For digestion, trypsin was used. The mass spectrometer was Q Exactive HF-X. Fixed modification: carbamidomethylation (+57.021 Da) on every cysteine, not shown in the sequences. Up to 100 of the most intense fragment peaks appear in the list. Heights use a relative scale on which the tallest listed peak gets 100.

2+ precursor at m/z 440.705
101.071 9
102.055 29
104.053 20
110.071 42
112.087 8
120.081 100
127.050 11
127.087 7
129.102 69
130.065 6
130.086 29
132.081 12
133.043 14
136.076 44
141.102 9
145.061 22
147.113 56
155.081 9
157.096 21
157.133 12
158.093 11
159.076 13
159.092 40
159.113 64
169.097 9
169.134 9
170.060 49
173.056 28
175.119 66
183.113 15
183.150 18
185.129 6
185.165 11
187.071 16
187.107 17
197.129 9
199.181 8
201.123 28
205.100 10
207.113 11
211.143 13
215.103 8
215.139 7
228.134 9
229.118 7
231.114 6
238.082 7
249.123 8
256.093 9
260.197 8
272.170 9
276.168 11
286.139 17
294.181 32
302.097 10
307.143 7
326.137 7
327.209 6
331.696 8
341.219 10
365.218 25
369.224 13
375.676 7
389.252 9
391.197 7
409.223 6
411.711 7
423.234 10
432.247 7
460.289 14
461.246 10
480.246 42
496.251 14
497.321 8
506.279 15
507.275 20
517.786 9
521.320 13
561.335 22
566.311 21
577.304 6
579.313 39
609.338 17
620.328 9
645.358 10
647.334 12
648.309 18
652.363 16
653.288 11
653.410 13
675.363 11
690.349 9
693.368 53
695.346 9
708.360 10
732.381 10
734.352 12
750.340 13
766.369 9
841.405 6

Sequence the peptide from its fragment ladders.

The precursor ion at m/z 440.705 carries charge 2+, so its neutral mass is 879.395 Da.

y ions, from the C-terminus, starting at water plus a proton (19.018):
y1 147.113: +128.095 = K
y2 294.181: +147.068 = F
y3 365.218: +71.037 = A
y4 480.246: +115.028 = D
y5 579.313: +99.067 = V
y6 708.360: +129.047 = E
What is left from the last y ion to MH+: 172.04 = a gap that fits D + G (order open)

Take a proton (1.007) as the start and read the b series from the N-terminus:
b2 173.056: +172.049 = a gap that fits D + G (order open)
b3 302.097: +129.041 = E

Together the steps give {172.049}EVDAFK, with each open stretch written as its mass.

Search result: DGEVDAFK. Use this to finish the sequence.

DG weighs 172.048, for the gap of 172.049.
The peptide's calculated mass is 879.397 Da.

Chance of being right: 0.99
Peak annotations: immonium E at 102.055, immonium F at 120.081, y1-H2O+ at 129.102, y1-NH3+ at 130.086, a2+ at 145.061, y1+ at 147.113, b2+ at 173.056, y2-H2O+ at 276.168, int GEV at 286.139, y2+ at 294.181, b3+ at 302.097, y3+ at 365.218, y4+ at 480.246, y5+ at 579.313, y6-H2O+ at 690.349, y6+ at 708.360